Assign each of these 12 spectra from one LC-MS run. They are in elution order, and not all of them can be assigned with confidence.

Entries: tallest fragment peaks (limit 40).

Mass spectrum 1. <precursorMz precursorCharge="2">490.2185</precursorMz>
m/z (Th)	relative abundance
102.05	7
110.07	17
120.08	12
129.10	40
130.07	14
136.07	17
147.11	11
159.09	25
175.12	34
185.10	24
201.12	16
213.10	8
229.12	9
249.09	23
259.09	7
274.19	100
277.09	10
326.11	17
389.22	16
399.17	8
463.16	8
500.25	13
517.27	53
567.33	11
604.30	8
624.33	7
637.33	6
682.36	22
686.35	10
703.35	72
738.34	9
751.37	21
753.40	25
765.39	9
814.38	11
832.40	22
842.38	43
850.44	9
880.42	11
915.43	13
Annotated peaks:
175.12,y1
274.19,y2
389.22,y3
517.27,y4
703.35,y5
832.40,y6
277.09,b2
463.16,b3
500.25,y4-NH3
814.38,y6-H2O
399.17,b3-CH4SO
249.09,a2
102.05,immonium E
159.09,immonium W
Shortlist:
- M[Oxidation]EWQDVR (confidence 0.99)
Formula: C41H62N12O14S
Bonds covered: 6 of 6
Order not shown by the fragments: none

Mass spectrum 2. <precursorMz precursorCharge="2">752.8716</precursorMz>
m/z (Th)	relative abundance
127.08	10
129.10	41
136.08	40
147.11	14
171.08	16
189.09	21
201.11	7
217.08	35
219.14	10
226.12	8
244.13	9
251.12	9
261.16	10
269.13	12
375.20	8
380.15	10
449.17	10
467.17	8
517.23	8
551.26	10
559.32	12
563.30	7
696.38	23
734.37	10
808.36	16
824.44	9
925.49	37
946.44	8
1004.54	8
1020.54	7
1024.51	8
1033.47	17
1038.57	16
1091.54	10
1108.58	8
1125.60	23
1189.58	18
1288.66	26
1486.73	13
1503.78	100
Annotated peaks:
261.16,y2
375.20,y3
559.32,y5
696.38,y6
824.44,y7
925.49,y8
1038.57,y9
1125.60,y10
563.30,y10(2+)
1288.66,y11
217.08,b2
380.15,b3
467.17,b4
946.44,b8
244.13,y2-NH3
1020.54,y9-H2O
1108.58,y10-NH3
449.17,b4-H2O
189.09,a2
136.08,immonium Y
Shortlist:
- SEYSLTQHLANNK (confidence 0.99)
Formula: C64H101N19O23
Bonds covered: 9 of 12
Order not shown by the fragments: S1-E2, L9-A10, N12-K13

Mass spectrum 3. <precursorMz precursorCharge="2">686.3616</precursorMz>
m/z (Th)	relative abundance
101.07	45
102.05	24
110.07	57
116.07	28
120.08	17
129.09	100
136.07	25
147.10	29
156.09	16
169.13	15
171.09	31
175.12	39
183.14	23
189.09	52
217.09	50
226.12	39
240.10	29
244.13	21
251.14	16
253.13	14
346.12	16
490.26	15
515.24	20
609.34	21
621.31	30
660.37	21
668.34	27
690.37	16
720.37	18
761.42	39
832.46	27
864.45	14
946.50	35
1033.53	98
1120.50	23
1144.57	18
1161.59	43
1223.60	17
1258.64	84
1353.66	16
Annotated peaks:
175.12,y1
490.26,y4
660.37,y6
761.42,y7
832.46,y8
946.50,y9
1033.53,y10
1161.59,y11
1258.64,y12
1144.57,y11-NH3
621.31,y12-NH3(2+)
864.45,b9-H2O
101.07,immonium Q
Shortlist:
- LPQSNATAVVTDR (confidence 0.99)
Formula: C57H98N18O21
Bonds covered: 9 of 12
Order not shown by the fragments: A8-V9, V10-D12

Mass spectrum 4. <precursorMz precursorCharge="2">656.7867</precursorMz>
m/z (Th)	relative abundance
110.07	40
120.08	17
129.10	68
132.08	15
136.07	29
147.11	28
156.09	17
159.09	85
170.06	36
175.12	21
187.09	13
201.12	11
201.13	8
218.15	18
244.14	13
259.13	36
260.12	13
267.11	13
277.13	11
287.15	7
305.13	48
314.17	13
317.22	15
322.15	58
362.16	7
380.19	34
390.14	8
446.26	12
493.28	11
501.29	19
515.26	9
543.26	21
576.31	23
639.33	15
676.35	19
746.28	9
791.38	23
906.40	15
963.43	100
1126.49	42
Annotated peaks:
218.15,y2
317.22,y3
446.26,y4
676.35,y6
791.38,y7
906.40,y8
963.43,y9
1126.49,y10
201.12,y2-NH3
322.15,a2
136.07,immonium Y
159.09,immonium W
Shortlist:
- WYGDDTEEVAK (confidence 0.99)
Formula: C58H81N13O22
Bonds covered: 8 of 10
Order not shown by the fragments: T6-E7, A10-K11

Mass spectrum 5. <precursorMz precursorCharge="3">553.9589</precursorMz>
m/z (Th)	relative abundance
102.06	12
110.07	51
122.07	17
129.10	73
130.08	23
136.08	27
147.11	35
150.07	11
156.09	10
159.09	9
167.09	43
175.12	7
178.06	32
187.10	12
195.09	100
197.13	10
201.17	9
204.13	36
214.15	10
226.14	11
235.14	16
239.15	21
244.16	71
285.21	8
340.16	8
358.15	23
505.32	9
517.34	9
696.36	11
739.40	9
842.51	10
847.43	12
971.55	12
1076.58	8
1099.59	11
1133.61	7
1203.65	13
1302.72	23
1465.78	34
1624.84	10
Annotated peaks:
147.11,y1
204.13,y2
167.09,y3(2+)
847.43,y8
1203.65,y11
1302.72,y12
1465.78,y13
195.09,b2
358.15,b3
1099.59,y10-NH3
102.06,immonium E
110.07,immonium H
136.08,immonium Y
Shortlist:
- GHYVSLRPFVNGEGK (confidence 0.99)
Formula: C75H114N22O21
Bonds covered: 7 of 14
Order not shown by the fragments: G1-H2, S5-R7, P8-G12

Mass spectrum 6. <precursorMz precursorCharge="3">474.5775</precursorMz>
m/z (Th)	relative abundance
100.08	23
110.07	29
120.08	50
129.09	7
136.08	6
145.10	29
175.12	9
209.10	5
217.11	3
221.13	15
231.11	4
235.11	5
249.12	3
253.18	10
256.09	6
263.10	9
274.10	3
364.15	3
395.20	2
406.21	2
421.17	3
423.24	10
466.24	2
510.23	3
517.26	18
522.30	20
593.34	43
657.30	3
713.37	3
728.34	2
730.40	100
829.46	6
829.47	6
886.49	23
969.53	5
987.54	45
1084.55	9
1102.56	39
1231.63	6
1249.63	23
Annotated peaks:
175.12,y1
423.24,y3
522.30,y4
593.34,y5
730.40,y6
829.46,y7
886.49,y8
987.54,y9
1102.56,y10
1249.63,y11
406.21,y3-NH3
713.37,y6-NH3
969.53,y9-H2O
1084.55,y10-H2O
1231.63,y11-H2O
145.10,a2
209.10,int HA
221.13,int TF-CO
231.11,int TF-H2O
235.11,int FD-CO
249.12,int TF
256.09,int DTG-H2O
263.10,int FD
274.10,int DTG
364.15,int TFD
395.20,int TGVH
421.17,int FDTG
120.08,immonium F
Shortlist:
- ATFDTGVHAVTFR (confidence 0.99)
Formula: C64H96N18O19
Bonds covered: 10 of 12
Order not shown by the fragments: A1-T2, T11-F12

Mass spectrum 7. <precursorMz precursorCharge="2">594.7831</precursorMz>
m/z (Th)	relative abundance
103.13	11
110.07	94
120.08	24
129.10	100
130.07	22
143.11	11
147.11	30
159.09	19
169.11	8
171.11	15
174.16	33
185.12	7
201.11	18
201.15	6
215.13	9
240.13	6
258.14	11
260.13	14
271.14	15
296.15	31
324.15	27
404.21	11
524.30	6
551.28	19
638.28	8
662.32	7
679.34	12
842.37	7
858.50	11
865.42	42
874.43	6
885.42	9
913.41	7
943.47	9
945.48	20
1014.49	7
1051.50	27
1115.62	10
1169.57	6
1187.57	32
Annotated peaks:
147.11,y1
404.21,y4
551.28,y5
679.34,y6
865.42,y7
1051.50,y8
324.15,b2
638.28,b4
842.37,b6
913.41,b7
129.10,y1-H2O
662.32,y6-NH3
296.15,a2
885.42,a7
110.07,immonium H
120.08,immonium F
159.09,immonium W
Shortlist:
- HWWQFGAEK (confidence 0.99)
Formula: C58H73N15O13
Bonds covered: 8 of 8
Order not shown by the fragments: none

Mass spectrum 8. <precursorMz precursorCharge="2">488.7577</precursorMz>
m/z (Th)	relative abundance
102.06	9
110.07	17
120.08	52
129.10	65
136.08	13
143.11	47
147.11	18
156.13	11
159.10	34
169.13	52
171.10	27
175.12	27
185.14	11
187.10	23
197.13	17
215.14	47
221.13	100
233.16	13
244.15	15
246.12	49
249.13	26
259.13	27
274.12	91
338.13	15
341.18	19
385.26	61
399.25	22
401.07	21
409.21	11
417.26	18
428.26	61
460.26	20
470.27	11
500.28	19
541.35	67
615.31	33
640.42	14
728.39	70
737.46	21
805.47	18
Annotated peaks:
175.12,y1
385.26,y3
500.28,y4
615.31,y5
728.39,y6
249.13,b2
221.13,a2
120.08,immonium F
Shortlist:
- TFIDDPLR (confidence 0.50)
- TFLDDPLR (confidence 0.50)
Mass alone cannot separate the I and L versions.

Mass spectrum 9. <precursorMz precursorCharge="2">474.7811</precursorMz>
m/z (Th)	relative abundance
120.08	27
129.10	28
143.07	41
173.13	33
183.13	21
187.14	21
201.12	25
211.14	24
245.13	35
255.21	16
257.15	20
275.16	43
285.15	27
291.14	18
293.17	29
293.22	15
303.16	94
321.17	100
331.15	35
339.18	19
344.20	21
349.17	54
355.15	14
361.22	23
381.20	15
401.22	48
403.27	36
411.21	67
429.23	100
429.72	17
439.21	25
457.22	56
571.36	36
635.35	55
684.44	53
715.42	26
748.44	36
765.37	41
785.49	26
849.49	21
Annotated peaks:
635.35,y5
748.44,y6
849.49,y7
201.12,b2
571.36,y5-CH4SO
684.44,y6-CH4SO
785.49,y7-CH4SO
173.13,a2
Shortlist:
- VTISM[Oxidation]LLR (confidence 0.40)
- VTLSM[Oxidation]ILR (confidence 0.40)
- SLIPSYIR (confidence 0.10)

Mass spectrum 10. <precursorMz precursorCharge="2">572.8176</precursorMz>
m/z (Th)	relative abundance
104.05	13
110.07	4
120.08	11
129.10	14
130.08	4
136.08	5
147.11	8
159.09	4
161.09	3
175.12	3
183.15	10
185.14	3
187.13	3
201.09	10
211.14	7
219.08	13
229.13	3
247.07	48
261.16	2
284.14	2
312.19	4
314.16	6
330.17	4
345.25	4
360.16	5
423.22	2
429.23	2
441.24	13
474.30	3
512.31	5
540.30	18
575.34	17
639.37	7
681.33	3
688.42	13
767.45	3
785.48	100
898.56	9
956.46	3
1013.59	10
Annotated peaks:
147.11,y1
345.25,y3
474.30,y4
575.34,y5
688.42,y6
785.48,y7
898.56,y8
1013.59,y9
247.07,b2
360.16,b3
219.08,a2
211.14,int LP
312.19,int PIT
330.17,int TEV
441.24,int PITE
540.30,int PITEV
639.37,int PITEVV
104.05,immonium M
Shortlist:
- MDLPITEVVK (confidence 0.99)
Formula: C51H89N11O16S
Bonds covered: 8 of 9
Order not shown by the fragments: none

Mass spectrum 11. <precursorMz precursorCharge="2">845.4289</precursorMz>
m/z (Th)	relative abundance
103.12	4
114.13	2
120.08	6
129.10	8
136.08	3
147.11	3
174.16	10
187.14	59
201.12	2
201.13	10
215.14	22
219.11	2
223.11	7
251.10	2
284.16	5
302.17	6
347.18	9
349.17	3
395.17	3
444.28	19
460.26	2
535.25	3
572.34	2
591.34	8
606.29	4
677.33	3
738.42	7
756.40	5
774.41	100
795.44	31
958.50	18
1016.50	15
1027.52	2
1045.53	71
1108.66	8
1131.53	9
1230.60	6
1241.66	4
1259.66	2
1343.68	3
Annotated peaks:
147.11,y1
349.17,y3
535.25,y4
606.29,y5
677.33,y6
1016.50,y9
1131.53,y10
1230.60,y11
1343.68,y12
219.11,b2
460.26,b4
120.08,immonium F
Shortlist:
- FAQLVDPELAAWSDK (confidence 0.90)
Formula: C78H116N18O24
Bonds covered: 10 of 14
Order not shown by the fragments: F1-A2, P7-L9, S13-D14

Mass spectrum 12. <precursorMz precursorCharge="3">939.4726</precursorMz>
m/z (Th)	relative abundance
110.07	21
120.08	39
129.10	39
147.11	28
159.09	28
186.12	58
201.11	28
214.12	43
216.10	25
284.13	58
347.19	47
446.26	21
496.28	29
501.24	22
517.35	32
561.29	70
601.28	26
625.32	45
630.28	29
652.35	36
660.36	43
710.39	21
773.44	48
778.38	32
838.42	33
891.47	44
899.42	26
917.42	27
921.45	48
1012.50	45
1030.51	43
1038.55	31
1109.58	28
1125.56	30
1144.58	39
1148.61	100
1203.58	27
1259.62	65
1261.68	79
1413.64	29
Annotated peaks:
347.19,y3
446.26,y4
561.29,y5
660.36,y6
773.44,y7
1144.58,y10
1259.62,y11
917.42,b9
1030.51,b10
899.42,b9-H2O
1012.50,b10-H2O
Shortlist:
- SATIEEQTGLIVDSLDDQQLVDVAEK (confidence 0.90)
Formula: C119H198N30O48
Bonds covered: 9 of 25
Order not shown by the fragments: S1-G9, I11-L15, D17-Q19, A24-K26

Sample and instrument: The digestion used trypsin.